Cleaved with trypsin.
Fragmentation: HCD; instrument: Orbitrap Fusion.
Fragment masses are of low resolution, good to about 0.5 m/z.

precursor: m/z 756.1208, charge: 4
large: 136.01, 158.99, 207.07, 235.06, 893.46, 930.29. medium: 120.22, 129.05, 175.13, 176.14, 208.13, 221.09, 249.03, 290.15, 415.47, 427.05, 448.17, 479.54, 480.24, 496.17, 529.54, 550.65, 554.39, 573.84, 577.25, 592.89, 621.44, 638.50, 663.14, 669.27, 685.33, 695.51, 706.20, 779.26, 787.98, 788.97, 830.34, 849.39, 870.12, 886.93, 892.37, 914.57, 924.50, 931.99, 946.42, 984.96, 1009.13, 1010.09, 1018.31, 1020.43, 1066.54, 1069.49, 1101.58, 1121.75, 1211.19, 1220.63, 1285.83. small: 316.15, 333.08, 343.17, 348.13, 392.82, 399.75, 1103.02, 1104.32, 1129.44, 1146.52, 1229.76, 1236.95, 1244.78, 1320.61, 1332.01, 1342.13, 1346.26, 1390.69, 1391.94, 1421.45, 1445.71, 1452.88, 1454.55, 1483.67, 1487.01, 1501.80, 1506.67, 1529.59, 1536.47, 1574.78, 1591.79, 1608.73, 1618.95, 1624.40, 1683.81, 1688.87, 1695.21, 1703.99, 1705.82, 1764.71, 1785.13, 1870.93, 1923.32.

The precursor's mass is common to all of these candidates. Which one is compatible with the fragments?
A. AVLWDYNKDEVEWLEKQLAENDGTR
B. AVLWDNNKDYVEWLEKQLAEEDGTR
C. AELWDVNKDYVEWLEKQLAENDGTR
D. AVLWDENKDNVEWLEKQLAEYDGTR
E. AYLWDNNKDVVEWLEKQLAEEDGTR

E = AYLWDNNKDVVEWLEKQLAEEDGTR. Matched b and y ions by option: 7 for A, 13 for B, 6 for C, 6 for D and 20 for E.

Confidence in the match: 99%
Fragment matches: 136.01 is Y immonium; 158.99 is W immonium; 175.13 is y1; 207.07 is a2; 235.06 is b2; 316.15 is y3-NH3; 333.08 is y3; 348.13 is b3; 448.17 is y4; 573.84 is y10++; 577.25 is y5; 638.50 is y11++; 706.20 is y6; 787.98 is y13++; 830.34 is y21+++; 892.37 is y22+++; 1009.13 is y17++; 1018.31 is y9; 1066.54 is b17++; 1129.44 is y10-NH3; 1146.52 is y10; 1244.78 is y21++; 1574.78 is y13; 1703.99 is y14